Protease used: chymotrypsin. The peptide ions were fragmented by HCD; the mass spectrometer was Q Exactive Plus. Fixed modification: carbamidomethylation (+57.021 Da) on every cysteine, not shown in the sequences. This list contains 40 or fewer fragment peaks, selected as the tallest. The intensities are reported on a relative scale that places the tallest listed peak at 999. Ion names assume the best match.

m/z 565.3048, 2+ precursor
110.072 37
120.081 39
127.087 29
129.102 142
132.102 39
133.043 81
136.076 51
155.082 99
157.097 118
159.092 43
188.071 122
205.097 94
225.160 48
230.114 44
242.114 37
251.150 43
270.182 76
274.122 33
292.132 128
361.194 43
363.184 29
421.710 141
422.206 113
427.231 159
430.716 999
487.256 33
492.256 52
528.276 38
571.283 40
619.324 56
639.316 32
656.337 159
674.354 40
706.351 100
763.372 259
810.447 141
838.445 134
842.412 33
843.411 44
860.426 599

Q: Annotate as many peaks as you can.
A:
- 127.087: int PG-CO
- 129.102: a_2+
- 155.082: int PG
- 157.097: b_2+
- 159.092: Imm-W
- 205.097: y_1+
- 230.114: int TQ
- 242.114: int PGS
- 270.182: b_3+
- 421.710: y_8-H2O++
- 422.206: y_8-NH3++
- 427.231: int PGSGK
- 430.716: y_8++
- 487.256: y_9++
- 528.276: int PGSGKT
- 619.324: y_5+
- 706.351: y_6+
- 763.372: y_7+
- 842.412: y_8-H2O+
- 860.426: y_8+

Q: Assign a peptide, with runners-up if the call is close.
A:
#1 VGLPGSGKTQW (confidence 99%)

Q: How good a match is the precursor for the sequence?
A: Error +2.0 ppm vs. calculated m/z 565.3037.